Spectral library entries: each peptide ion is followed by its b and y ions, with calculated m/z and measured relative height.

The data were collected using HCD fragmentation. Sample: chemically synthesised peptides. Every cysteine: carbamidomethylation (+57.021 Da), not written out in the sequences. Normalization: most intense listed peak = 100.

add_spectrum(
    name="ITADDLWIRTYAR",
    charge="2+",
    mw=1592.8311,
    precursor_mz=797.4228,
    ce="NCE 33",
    peaks=[
    (175.119,26,"y1"),
    (215.139,11,"b2"),
    (401.203,3,"b4"),
    (483.269,5,"y7++"),
    (510.267,6,"y4"),
    (516.230,7,"b5"),
    (539.811,100,"y8++"),
    (597.325,71,"y9++"),
    (654.838,6,"y10++"),
    (690.357,7,"y11++"),
    (740.881,11,"y12++"),
    (1084.579,4,"b9"),
    (1419.727,11,"b12")
]
)

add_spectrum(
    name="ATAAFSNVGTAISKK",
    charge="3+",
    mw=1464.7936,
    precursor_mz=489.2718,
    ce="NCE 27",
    peaks=[
    (147.113,2,"y1"),
    (173.092,26,"b2"),
    (244.129,5,"b3"),
    (273.684,1,"y5++"),
    (275.208,1,"y2"),
    (315.166,3,"b4"),
    (324.208,1,"y6++"),
    (352.719,2,"y7++"),
    (362.240,5,"y3"),
    (402.253,1,"y8++"),
    (459.274,2,"y9++"),
    (462.235,1,"b5"),
    (475.324,3,"y4"),
    (502.790,13,"y10++"),
    (546.361,4,"y5"),
    (576.325,39,"y11++"),
    (611.843,46,"y12++"),
    (647.362,100,"y13++"),
    (663.310,1,"b7"),
    (697.886,11,"y14++"),
    (704.430,26,"y7"),
    (803.499,5,"y8"),
    (917.541,4,"y9"),
    (1004.573,7,"y10"),
    (1151.642,2,"y11")
]
)

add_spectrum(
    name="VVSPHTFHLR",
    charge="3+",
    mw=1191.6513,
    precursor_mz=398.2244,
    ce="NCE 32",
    peaks=[
    (175.119,67,"y1"),
    (199.144,15,"b2"),
    (288.203,13,"y2"),
    (405.722,71,"y6++"),
    (425.262,21,"y3"),
    (454.248,40,"y7++"),
    (497.764,11,"y8++"),
    (572.330,40,"y4"),
    (673.378,100,"y5"),
    (810.437,41,"y6"),
    (907.490,11,"y7")
]
)

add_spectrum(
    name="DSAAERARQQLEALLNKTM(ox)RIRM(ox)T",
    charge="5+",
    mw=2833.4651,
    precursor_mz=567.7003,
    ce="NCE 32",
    peaks=[
    (120.066,2,"y1"),
    (203.066,17,"b2"),
    (267.101,1,"y2"),
    (274.103,1,"b3"),
    (345.140,1,"b4"),
    (356.860,3,"y8+++"),
    (371.851,5,"b10+++"),
    (394.874,6,"y9+++"),
    (409.546,3,"b11+++"),
    (420.215,1,"y6++"),
    (429.215,2,"b8++"),
    (432.569,11,"y10+++"),
    (452.560,8,"b12+++"),
    (470.264,5,"y11+++"),
    (470.739,14,"y7++"),
    (476.239,2,"b13+++"),
    (493.244,2,"b9++"),
    (493.943,5,"y12+++"),
    (534.786,19,"y8++"),
    (536.286,5,"y4"),
    (557.273,38,"b10++"),
    (591.808,77,"y9++"),
    (613.815,24,"b11++"),
    (648.350,49,"y10++"),
    (678.337,60,"b12++"),
    (704.892,11,"y11++"),
    (713.855,100,"b13++"),
    (740.410,11,"y12++"),
    (770.397,70,"b14++"),
    (804.932,3,"y13++"),
    (826.939,11,"b15++"),
    (883.961,4,"b16++")
]
)

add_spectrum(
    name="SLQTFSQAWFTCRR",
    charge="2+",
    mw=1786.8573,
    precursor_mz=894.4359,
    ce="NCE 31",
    peaks=[
    (175.119,100,"y1"),
    (201.123,29,"b2"),
    (329.182,29,"b3"),
    (430.230,22,"b4"),
    (577.298,18,"b5"),
    (606.291,15,"y9++"),
    (730.349,24,"y11++"),
    (739.367,23,"y5"),
    (794.378,28,"y12++"),
    (863.426,49,"b8"),
    (1613.753,25,"b13")
]
)

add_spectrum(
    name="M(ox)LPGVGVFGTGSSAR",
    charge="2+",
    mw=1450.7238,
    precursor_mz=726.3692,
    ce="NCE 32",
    peaks=[
    (175.119,4,"y1"),
    (246.156,1,"y2"),
    (261.127,20,"b2"),
    (333.188,2,"y3"),
    (358.180,3,"b3"),
    (391.693,1,"y8++"),
    (415.201,3,"b4"),
    (420.220,1,"y4"),
    (477.242,7,"y5"),
    (514.269,5,"b5"),
    (519.272,1,"y11++"),
    (547.783,1,"y12++"),
    (571.291,1,"b6"),
    (578.289,6,"y6"),
    (596.309,100,"y13++"),
    (635.311,30,"y7"),
    (652.852,2,"y14++"),
    (670.359,2,"b7"),
    (782.379,54,"y8"),
    (881.448,11,"y9"),
    (938.469,65,"y10"),
    (1037.537,9,"y11"),
    (1094.559,17,"y12"),
    (1191.612,86,"y13"),
    (1304.696,1,"y14")
]
)

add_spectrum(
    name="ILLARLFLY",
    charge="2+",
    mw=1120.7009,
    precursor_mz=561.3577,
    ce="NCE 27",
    peaks=[
    (182.081,24,"y1"),
    (227.175,41,"b2"),
    (284.202,1,"b5++"),
    (295.165,13,"y2"),
    (340.259,4,"b3"),
    (340.745,1,"b6++"),
    (411.297,1,"b4"),
    (414.279,6,"b7++"),
    (442.234,1,"y3"),
    (448.274,2,"y7++"),
    (470.821,2,"b8++"),
    (504.816,1,"y8++"),
    (555.318,1,"y4"),
    (567.398,3,"b5"),
    (680.482,6,"b6"),
    (711.419,5,"y5"),
    (782.456,23,"y6"),
    (827.550,34,"b7"),
    (895.540,100,"y7"),
    (940.634,25,"b8"),
    (1008.624,16,"y8")
]
)